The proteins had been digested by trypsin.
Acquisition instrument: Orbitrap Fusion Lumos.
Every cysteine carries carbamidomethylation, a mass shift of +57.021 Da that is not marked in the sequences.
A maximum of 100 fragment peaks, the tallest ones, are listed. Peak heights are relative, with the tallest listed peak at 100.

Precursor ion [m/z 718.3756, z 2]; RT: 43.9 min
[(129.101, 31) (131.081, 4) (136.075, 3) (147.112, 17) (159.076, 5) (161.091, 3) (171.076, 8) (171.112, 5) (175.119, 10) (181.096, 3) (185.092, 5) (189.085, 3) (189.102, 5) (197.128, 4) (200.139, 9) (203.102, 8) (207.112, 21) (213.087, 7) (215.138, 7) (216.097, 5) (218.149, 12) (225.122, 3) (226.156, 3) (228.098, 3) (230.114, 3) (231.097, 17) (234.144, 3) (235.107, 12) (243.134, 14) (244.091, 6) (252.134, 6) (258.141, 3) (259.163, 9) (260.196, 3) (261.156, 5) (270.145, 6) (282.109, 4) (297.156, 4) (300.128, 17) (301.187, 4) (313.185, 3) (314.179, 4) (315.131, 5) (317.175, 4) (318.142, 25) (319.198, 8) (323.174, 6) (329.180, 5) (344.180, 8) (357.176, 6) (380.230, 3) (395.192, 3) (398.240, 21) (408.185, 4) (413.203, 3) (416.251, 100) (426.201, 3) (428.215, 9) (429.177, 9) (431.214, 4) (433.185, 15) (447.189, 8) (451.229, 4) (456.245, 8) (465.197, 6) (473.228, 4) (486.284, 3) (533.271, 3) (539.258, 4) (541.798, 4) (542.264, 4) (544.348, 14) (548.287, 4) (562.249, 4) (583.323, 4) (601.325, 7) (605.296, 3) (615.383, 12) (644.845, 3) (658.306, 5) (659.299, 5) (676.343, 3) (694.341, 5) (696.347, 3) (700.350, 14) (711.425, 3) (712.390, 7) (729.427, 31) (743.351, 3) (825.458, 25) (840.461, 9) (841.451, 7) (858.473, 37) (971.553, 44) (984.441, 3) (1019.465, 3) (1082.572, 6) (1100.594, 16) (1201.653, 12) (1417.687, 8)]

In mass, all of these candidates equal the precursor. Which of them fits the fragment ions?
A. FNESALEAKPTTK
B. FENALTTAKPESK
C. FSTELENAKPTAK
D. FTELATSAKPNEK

C

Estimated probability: 99%
Assignments:
ion	m/z
y4	416.251
y9	971.553
y8	858.473
y7	729.427
y1-H2O	129.101
b3-H2O	318.142
y4-H2O	398.240
a2	207.112
int TE	231.097
y1	147.112
y10	1100.594
int EL	243.134
y5	544.348
b2	235.107
y11	1201.653
y6	615.383
y2	218.149
y8-H2O	840.461
y2-H2O	200.139
int LENA	428.215
b4-H2O	447.189
int TE-CO	203.102
y3	319.198
int TEL	344.180
y7-NH3	712.390
int EL-CO	215.138
y8-NH3	841.451
y11²⁺	601.325
int TE-H2O	213.087
int LEN	357.176
int PTA	270.145
b4	465.197
int EN	244.091
int PTA-H2O	252.134
y10-H2O	1082.572
int EN-CO	216.097
int ENA	315.131
int STEL	431.214
int TELE	473.228
y3-H2O	301.187
y10-H2O²⁺	541.798
y12²⁺	644.845
int EL-H2O	225.122
y9²⁺	486.284
int KP	226.156
y7-H2O	711.425